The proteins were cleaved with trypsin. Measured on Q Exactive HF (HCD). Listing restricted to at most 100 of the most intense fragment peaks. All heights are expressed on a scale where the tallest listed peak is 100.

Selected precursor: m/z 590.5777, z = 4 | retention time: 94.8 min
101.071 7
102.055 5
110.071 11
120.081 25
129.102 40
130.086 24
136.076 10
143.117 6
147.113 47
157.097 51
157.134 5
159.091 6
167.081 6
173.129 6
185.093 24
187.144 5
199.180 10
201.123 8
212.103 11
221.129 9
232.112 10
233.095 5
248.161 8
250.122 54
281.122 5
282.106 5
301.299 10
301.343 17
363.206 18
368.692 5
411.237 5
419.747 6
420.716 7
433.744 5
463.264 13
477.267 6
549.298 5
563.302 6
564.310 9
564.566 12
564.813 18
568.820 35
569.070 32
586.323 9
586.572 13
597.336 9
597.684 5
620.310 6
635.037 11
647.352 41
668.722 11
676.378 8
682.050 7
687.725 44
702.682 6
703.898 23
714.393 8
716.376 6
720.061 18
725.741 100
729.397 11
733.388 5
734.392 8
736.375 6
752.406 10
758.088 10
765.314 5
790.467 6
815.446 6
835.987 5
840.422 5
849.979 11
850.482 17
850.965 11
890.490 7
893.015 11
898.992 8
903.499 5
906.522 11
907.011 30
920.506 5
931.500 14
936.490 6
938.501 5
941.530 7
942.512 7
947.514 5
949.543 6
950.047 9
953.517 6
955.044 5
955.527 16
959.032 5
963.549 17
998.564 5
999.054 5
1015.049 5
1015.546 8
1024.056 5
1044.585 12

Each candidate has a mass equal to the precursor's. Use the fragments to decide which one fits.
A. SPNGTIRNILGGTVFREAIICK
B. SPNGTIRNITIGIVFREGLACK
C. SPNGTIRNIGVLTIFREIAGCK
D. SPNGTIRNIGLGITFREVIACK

Candidate A.

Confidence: 0.99
Fragment assignments: 102.055 immonium E | 120.081 immonium F | 129.102 y1-H2O | 130.086 y1-NH3 | 147.113 y1 | 157.097 a2 | 167.081 b2-H2O | 173.129 int(TV-CO) | 185.093 b2 | 201.123 int(TV) | 212.103 int(PN) | 232.112 y2-H2O | 233.095 y2-NH3 | 250.122 y2 | 281.122 b3-H2O | 282.106 b3-NH3 | 363.206 y3 | 420.716 b8^2 | 477.267 b9^2 | 568.820 y21^4 | 569.070 y21^4 iso1 | 586.323 parent-NH3^4 | 586.572 parent-NH3^4 iso1 | 597.336 y16^3 | 635.037 y17^3 | 647.352 y12^2 | 668.722 y18^3 | 676.378 y6 | 687.725 y19^3 | 703.898 y13^2 | 725.741 y20^3 | 758.088 y21^3 | 815.446 y7-NH3 | 840.422 b8 | 936.490 b9-NH3 | 942.512 b18^2 | 953.517 b9 | 999.054 b19^2